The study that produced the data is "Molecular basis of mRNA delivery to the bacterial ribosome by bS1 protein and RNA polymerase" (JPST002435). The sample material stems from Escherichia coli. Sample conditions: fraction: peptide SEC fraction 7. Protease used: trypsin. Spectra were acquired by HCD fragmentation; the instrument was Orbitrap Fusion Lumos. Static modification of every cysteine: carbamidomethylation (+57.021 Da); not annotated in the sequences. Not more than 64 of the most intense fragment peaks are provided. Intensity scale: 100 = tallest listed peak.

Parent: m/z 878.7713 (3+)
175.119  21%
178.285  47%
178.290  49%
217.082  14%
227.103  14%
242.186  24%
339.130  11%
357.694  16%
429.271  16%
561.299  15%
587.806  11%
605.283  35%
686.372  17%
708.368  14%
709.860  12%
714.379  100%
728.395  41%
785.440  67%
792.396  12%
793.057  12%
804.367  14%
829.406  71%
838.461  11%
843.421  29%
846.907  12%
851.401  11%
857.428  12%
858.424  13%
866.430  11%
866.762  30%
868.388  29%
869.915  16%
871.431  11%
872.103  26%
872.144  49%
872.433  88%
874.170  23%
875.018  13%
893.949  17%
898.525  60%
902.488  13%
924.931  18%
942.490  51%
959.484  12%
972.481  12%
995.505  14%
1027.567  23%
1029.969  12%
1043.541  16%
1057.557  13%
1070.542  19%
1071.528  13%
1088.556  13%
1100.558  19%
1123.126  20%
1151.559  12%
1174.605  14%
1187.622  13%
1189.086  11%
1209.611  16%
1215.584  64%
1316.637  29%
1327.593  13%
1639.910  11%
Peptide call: TDLDKLVIEM[Dioxidation]ETNGTIDPEEAIR
Probability correct: 90%
Calculated mass: 2633.2742 Da
Mass error: +6.8 ppm
Intensity explained: 34%
Backbone bonds with an ion: 11 of 22
Source protein: DNA-directed RNA polymerase subunit alpha (rpoA, P0A7Z6)
Residues: 196-218
Species: Escherichia coli
Observed mass: 2633.292 Da
Fragment ions: y1 at 175.119, b2 at 217.082, y6^2 at 357.694, b6 at 686.372, y6 at 714.379, b7 at 785.440, y14^2 at 804.367, y7 at 829.406, b15^2 at 846.907, b8 at 898.525, y8 at 942.490, b9 at 1027.567, y9 at 1043.541, y10 at 1100.558, y21^2 at 1209.611